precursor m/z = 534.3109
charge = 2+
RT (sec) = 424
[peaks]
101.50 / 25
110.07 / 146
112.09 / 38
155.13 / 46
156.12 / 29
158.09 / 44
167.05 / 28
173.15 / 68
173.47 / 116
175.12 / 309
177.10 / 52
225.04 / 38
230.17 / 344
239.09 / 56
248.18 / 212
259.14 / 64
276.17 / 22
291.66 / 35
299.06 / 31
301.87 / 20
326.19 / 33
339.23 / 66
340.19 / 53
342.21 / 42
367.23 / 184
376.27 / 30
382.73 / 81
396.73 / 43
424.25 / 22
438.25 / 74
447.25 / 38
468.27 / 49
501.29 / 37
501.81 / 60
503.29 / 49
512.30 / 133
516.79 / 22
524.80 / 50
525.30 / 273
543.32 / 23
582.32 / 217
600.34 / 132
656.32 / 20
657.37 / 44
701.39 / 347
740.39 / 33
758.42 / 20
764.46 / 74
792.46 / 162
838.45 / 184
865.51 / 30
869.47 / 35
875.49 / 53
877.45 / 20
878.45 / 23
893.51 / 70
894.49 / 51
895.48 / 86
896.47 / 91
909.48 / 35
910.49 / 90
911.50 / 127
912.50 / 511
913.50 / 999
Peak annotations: 701.39 y7, 230.17 intact tag, 175.12 y1, 582.32 b4, 367.23 b1, 792.46 b6, 110.07 Imm-H, 600.34 y6, 764.46 a6, 438.25 b7-H2O(2+), 893.51 b7, 339.23 a1, 259.14 y2-NH3, 875.49 b7-H2O, 340.19 b5(2+), 468.27 b2, 158.09 y1-NH3, 396.73 b6(2+), 447.25 b7(2+), 112.09 Imm-R-NH3, 291.66 b4(2+), 865.51 a7, 543.32 y5, 276.17 y2
Best hit: (+229.16)-HTGGPLTR, 0.99
Mods: a TMT 6/10/11-plex tag on the N-terminus | Elemental formula: C43[13C]4H79N14[15N]O13 | Calculated mass: 1066.6086 Da | Mass error: -1.3 ppm | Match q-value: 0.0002 | Source protein: Putative metal ion transmembrane transporter protein (CTHT_0069480, G0SHC0) | Location: 248-255 | Taxon: Chaetomium thermophilum | Precursor neutral mass: 1066.607 Da

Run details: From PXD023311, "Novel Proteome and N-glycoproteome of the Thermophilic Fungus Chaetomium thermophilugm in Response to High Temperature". Taxonomy: Thermochaetoides thermophila. The enzyme used for digestion was trypsin. Measured on Q Exactive Plus (HCD).